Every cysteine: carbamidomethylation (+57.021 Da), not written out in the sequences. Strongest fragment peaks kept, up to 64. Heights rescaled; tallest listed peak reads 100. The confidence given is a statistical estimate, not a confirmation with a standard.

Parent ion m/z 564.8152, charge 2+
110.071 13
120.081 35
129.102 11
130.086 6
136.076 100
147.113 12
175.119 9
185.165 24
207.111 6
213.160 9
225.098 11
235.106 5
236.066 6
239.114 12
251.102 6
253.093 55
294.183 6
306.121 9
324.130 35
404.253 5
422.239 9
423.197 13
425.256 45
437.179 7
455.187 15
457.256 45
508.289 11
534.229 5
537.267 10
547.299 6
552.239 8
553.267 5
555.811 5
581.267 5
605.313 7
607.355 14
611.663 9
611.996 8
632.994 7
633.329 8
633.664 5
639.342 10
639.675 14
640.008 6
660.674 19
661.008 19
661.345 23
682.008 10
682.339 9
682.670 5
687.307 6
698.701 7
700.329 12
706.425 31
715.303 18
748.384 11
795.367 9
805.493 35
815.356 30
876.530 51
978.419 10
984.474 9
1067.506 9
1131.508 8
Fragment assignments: 136.076 is immonium Y, 253.093 is b2, 876.530 is y8, 324.130 is b3, 805.493 is y7, 706.425 is y6, 607.355 is y5, 110.071 is immonium H, 423.197 is b4, 508.289 is y4, 225.098 is a2, 306.121 is b3-18, 175.119 is y1, 555.811 is parent-18(2+)
Peptide candidates: {"DHAVVVGIYR": "90%"}
Molecular formula: C51H81N15O14; Calculated mass: 1127.6087 Da; Error: +6.3 ppm; Share of listed intensity explained: 40%; Backbone bonds with an ion: 6 of 9; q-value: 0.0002; Order not shown by the fragments: D1-H2, G7-Y9
Probably mixed in: GEGHTVVDFSEQGSLK [z=3] - 147.113 is y1, 404.253 is y4, 581.267 is b6, 748.384 is y7, 795.367 is b8

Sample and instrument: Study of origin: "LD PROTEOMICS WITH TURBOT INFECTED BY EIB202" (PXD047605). The specimen is from Scophthalmus maximus. Digestion was done with trypsin. Run on Q Exactive HF, fragmented with HCD.